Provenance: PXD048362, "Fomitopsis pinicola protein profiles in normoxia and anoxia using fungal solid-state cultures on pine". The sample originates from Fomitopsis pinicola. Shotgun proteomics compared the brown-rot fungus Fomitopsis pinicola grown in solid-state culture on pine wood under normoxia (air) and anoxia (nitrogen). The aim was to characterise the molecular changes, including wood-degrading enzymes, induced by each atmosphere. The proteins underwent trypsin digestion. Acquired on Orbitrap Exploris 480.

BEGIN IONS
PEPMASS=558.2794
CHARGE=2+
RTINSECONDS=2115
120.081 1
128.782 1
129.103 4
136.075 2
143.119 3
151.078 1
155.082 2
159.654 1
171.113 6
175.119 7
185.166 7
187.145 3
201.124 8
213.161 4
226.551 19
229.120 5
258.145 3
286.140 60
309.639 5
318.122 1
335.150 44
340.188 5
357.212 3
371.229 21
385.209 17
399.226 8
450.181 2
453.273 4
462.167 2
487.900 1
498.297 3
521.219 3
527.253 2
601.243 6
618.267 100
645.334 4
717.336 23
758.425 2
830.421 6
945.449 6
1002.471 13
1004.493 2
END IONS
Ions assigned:
y1	175.119
y2	335.150
y3	450.181
y4	521.219
y5	618.267
y5++	309.639
y6	717.336
y7	830.421
y8	945.449
y9	1002.471
b2	171.113
b3	286.140
b4	399.226
b5	498.297
y2-NH3	318.122
y5-NH3	601.243
a2	143.119
a3	258.145
a4	371.229
int(IV-CO)	185.166
int(DI-CO)	201.124
int(IV)	213.161
int(DI)	229.120
int(GDIV)	385.209
Possible peptides:
- IGDIVPADC[Carbamidomethyl]R | 99%
Chemical formula: C46H78N14O16S | Theoretical neutral mass: 1114.5441 Da | Error: +0.1 ppm | Share of listed intensity explained: 86% | Bonds covered: 9 of 9 | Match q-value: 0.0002 | Neutral mass: 1114.544 Da